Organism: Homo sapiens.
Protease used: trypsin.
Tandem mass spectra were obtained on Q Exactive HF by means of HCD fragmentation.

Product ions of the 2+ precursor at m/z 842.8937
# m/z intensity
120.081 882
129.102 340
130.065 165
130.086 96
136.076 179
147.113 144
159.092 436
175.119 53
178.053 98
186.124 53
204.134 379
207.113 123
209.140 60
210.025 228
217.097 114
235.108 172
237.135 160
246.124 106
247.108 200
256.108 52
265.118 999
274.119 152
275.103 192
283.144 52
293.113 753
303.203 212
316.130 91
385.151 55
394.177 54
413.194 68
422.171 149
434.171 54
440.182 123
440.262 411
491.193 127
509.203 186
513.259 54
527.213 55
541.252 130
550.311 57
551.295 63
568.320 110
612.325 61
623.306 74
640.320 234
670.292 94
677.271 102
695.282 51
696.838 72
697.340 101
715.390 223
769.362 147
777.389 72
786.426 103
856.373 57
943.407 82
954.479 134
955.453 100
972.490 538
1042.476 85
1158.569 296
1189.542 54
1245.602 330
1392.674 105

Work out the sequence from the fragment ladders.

For precursor m/z 842.8937 and charge 2+: neutral mass 1683.773 Da.

y ions read from the C-terminal end; the starting point is water plus a proton (19.018):
y1 147.113: +128.095 = K
y2 204.134: +57.021 = G
y3 303.203: +99.069 = V
y4 440.262: +137.059 = H
y5 568.320: +128.058 = Q
y6 715.390: +147.070 = F
y7 786.426: +71.036 = A
y? 972.490: +186.064 = a gap consistent with W, or A + D, or E + G
y? 1158.569: +186.079 = W
y? 1245.602: +87.033 = S
y? 1392.674: +147.072 = F
Last y ion to whole peptide (MH+): 292.11 = a gap consistent with E + Y

b ions read from the N-terminal end; the starting point is a proton (1.007):
b2 293.113: +292.106 = a gap consistent with E + Y
b3 440.182: +147.069 = F
b4 527.213: +87.031 = S

What the steps support is <gap 292.106>FSW<gap 186.064>AFQHVGK; they leave the rest open.

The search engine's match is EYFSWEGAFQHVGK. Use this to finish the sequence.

The gap of 292.106 is EY, calculated 292.106.
The gap of 186.064 is EG, calculated 186.064.
Calculated mass 1683.768 Da; observed 1683.773 Da.

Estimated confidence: high
Labelled peaks: 265.12 (a2), 120.08 (imm(F)), 293.11 (b2), 972.49 (y9), 159.09 (imm(W)), 440.26 (y4), 204.13 (y2), 129.10 (y1-H2O), 1245.60 (y11), 1158.57 (y10), 715.39 (y6), 303.20 (y3), 275.10 (b2-H2O), 509.20 (b4-H2O), 136.08 (imm(Y)), 235.11 (int. FS), 237.14 (int. HV), 274.12 (int. SW), 422.17 (b3-H2O), 769.36 (y13-H2O^2+), 147.11 (y1), 954.48 (y9-H2O), 440.18 (b3), 207.11 (int. FS-CO), 217.10 (int. FS-H2O), 568.32 (y5), 246.12 (int. SW-CO), 1392.67 (y12), 786.43 (y7), 697.34 (y12^2+ isotope), 130.09 (y1-NH3), 316.13 (int. WE), 623.31 (y11^2+), 696.84 (y12^2+), 413.19 (int. FQH), 551.30 (y5-NH3), 209.14 (int. HV-CO), 527.21 (b4), 186.12 (y2-H2O), 256.11 (int. SW-H2O), 695.28 (b5-H2O)